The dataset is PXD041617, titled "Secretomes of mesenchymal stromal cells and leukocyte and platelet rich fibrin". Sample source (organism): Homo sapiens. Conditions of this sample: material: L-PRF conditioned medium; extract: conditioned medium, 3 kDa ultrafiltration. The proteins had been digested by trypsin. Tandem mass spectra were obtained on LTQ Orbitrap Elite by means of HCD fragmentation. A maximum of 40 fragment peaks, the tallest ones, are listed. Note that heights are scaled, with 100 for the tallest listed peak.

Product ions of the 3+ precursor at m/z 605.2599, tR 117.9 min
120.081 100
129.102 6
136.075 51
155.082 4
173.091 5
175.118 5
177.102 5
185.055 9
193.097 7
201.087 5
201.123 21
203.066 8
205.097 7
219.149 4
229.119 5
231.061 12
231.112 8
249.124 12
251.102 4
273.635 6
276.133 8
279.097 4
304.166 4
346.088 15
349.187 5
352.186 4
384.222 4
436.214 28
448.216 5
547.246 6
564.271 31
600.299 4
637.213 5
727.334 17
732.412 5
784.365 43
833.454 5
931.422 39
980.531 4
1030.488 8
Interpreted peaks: 120.081 is Imm-F, 136.075 is Imm-Y, 175.118 is y(1), 177.102 is GF-28 internal, 203.066 is a(2), 205.097 is GF internal, 231.061 is b(2), 251.102 is DY-28 internal, 273.635 is y(5)-18^2, 276.133 is AGF internal, 279.097 is DY internal, 304.166 is GFV internal, 346.088 is b(3), 349.187 is y(3), 436.214 is y(4), 547.246 is y(5)-17, 564.271 is y(5), 637.213 is b(6), 727.334 is y(6), 784.365 is y(7), 931.422 is y(8), 1030.488 is y(9)
Best match: DDDYAGFVFGYQSSSR
Chance of being right: 0.99
Modifications: none | Chemical formula: C80H108N20O29 | Monoisotopic mass: 1812.7591 Da | Error: -0.7 ppm | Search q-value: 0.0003 | Neutral mass: 1812.758 Da | Residues whose order the peaks leave open: Y4-G6